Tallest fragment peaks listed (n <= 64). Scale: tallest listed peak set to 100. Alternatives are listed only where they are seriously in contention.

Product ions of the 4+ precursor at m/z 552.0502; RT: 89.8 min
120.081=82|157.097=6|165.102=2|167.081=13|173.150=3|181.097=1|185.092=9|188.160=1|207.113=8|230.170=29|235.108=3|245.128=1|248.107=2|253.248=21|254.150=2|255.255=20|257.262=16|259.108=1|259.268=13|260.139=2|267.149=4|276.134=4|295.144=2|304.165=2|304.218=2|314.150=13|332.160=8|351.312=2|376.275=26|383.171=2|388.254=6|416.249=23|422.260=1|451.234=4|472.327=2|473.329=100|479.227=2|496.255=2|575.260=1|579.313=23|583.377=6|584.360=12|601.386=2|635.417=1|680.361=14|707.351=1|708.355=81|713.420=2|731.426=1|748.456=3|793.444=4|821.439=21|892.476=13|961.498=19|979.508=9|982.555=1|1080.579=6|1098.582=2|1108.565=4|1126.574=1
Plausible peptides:
1. [+229.1629]-WYEIASFPSFFQPK[+229.1629] 0.99
Chemical formula: C104[13C]8H155N19[15N]2O25
Monoisotopic mass: 2204.1712 Da
Error: +0.2 ppm
Bonds covered: 12 of 13
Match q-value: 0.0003
Protein match: Lipocalin/cytosolic fatty-acid binding domain-containing protein (KIW84_040232, A0A9D4X6Z1)
Location: 24-37
Protein's organism: Pisum sativum
Precursor neutral mass: 2204.172 Da
Order not fixed by the main ion series: S9-F10
Assignments:
imm. F: 120.081
int. PS-CO: 157.097
int. PS-H2O: 167.081
int. PS: 185.092
int. SF-CO: 207.113
whole tag: 230.170
int. SF: 235.108
int. FP: 245.128
int. FF-CO: 267.149
int. FQ: 276.134
int. FF: 295.144
int. SFP-H2O: 314.150
int. SFP: 332.160
y_1+: 376.275
a_1+: 388.254
b_1+: 416.249
y_2+: 473.329
int. FPSF: 479.227
b_2+: 579.313
y_3-H2O+: 583.377
y_3-NH3+: 584.360
y_3+: 601.386
a_3+: 680.361
b_3+: 708.355
y_4-NH3+: 731.426
y_4+: 748.456
a_4+: 793.444
b_4+: 821.439
b_5+: 892.476
b_6-H2O+: 961.498
b_6+: 979.508
y_6+: 982.555
a_7+: 1098.582
b_7-H2O+: 1108.565
b_7+: 1126.574

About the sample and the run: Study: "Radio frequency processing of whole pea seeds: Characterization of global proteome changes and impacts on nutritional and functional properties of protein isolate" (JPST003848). The sample originates from Lathyrus oleraceus subsp. oleraceus. Recorded for this sample: material: seed protein isolate. Proteins were proteolysed with trypsin. The peptides were measured on Q Exactive.